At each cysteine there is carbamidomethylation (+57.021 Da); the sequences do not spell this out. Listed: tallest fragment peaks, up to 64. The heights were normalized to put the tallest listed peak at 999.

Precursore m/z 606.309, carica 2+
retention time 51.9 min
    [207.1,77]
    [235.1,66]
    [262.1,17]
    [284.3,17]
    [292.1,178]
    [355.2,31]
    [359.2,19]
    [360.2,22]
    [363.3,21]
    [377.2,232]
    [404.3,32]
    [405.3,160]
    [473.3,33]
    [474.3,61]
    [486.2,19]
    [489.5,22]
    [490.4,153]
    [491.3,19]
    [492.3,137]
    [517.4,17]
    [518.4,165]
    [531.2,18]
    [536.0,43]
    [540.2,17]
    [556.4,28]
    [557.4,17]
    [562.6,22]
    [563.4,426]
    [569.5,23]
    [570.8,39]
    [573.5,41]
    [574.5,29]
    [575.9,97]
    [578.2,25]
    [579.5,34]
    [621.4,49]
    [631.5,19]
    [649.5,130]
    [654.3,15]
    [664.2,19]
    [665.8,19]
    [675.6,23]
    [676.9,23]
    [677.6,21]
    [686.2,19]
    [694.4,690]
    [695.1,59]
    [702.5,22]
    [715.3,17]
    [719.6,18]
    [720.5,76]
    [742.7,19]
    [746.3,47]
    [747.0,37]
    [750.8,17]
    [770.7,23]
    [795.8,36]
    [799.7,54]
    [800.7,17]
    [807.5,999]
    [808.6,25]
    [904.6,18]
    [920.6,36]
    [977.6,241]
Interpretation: AYGILMAT[Formyl]TSR
P(correct): 65%
Alternative assignments: AYGILMATT[Formyl]SR, 10%; AYGILMATTS[Formyl]R, 10%
Observed mass: 1210.603 Da
Peaks accounted for, taking the likeliest candidate:
| m/z | ion |
|---|---|
| 207.1 | a2 |
| 235.1 | b2 |
| 292.1 | b3 |
| 363.3 | y3 |
| 377.2 | a4 |
| 404.3 | y7++ |
| 405.3 | b4 |
| 474.3 | y4-H2O |
| 489.5 | y9++ |
| 490.4 | a5 |
| 492.3 | y4 |
| 518.4 | b5 |
| 563.4 | y5 |
| 621.4 | a6 |
| 649.5 | b6 |
| 694.4 | y6 |
| 702.5 | b7-H2O |
| 720.5 | b7 |
| 807.5 | y7 |
| 808.6 | y7 iso1 |
| 920.6 | y8 |
| 977.6 | y9 |

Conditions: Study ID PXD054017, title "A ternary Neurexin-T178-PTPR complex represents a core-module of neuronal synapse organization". Species in the dataset: Mus musculus and Rattus norvegicus. Sample conditions: material: brain membrane fraction; treatment: affinity purification with anti-NRX1-3; method: Orbitrap Elite, CID top10. The digest was prepared with trypsin. Ions fragmented via CID. Fragment m/z values are accurate only to about 0.5.